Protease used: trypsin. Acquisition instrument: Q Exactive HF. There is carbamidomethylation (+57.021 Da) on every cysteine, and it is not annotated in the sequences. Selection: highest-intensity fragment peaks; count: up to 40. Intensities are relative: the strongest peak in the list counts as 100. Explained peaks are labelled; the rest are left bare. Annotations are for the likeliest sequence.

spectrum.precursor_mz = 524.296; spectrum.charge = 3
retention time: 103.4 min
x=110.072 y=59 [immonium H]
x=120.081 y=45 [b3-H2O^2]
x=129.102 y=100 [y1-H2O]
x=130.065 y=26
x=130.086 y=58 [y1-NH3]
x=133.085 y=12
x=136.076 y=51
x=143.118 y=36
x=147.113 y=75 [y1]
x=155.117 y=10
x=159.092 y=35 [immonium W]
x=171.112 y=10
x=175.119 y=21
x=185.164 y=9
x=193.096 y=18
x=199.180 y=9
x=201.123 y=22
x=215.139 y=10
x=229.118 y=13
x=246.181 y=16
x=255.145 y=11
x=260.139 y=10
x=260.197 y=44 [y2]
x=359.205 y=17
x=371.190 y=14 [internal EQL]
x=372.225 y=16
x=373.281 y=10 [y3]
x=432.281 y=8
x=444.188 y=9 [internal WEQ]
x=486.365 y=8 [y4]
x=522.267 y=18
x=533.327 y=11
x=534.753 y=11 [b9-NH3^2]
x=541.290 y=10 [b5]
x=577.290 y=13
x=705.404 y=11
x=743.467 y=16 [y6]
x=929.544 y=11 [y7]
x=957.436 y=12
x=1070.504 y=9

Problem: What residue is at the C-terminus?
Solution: Lysine (K)

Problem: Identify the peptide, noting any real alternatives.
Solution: KAGFHTWEQLILK (99%)